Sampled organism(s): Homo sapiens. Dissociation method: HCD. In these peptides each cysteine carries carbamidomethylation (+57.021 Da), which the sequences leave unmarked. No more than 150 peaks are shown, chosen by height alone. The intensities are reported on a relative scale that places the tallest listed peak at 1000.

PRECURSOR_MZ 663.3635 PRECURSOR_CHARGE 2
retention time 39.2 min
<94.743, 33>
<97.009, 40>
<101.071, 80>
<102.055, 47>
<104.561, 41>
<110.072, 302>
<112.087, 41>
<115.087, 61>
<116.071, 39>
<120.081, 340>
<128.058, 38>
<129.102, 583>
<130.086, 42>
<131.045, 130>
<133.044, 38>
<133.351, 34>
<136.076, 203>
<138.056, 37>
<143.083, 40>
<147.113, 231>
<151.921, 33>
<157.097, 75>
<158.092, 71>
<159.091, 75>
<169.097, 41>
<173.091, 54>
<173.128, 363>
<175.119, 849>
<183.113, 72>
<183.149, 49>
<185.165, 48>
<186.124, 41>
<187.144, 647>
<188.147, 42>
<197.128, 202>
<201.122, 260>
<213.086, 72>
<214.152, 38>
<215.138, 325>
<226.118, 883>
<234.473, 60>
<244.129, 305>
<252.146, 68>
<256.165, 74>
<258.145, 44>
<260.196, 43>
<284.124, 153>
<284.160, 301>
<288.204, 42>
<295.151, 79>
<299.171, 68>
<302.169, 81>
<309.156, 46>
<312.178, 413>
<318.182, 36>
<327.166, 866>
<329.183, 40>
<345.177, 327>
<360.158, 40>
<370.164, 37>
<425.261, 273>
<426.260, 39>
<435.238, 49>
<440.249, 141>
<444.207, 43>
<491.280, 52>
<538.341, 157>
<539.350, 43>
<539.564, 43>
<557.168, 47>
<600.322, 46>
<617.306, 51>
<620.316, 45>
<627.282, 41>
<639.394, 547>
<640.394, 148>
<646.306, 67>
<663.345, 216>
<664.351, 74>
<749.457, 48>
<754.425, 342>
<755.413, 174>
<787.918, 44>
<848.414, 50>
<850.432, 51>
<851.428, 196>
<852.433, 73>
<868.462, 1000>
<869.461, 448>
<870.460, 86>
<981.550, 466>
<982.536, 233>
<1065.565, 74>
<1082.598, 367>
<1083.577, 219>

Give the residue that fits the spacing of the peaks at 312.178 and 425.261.
The separation is 113.083, consistent with leucine or isoleucine (L/I) at residue mass 113.084.

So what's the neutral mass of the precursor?
1324.712 Da, which is the difference m/z − 1.00728 multiplied by 2.

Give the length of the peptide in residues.
11 residues long.

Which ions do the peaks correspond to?
- immonium H, 110.072
- immonium R-NH3, 112.087
- b1, 131.045
- y1-NH3, 158.092
- y1, 175.119
- int(LT-CO), 187.144
- int(LT-CO) isotope, 188.147
- int(LT-H2O), 197.128
- int(LT), 215.138
- b2-H2O, 226.118
- b2, 244.129
- y2-NH3, 295.151
- y2, 312.178
- b3-H2O, 327.166
- int(TLN), 329.183
- b3, 345.177
- y3, 425.261
- y3 isotope, 426.260
- b4-H2O, 440.249
- int(TLND), 444.207
- y8^2, 491.280
- y4, 538.341
- y4 isotope, 539.350
- y5, 639.394
- y5 isotope, 640.394
- y6, 754.425
- y7, 868.462
- y7 isotope, 869.461
- y7 2nd isotope, 870.460
- y8, 981.550
- y9-NH3, 1065.565
- y9, 1082.598

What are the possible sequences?
* (carb)-SLTLNDTLLHR (prob. 0.99)

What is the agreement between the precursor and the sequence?
That is an error of +1.9 ppm, since the calculated m/z is 663.3622.

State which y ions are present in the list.
y1, y2, y3, y4, y5, y6, y7, y8 and y9.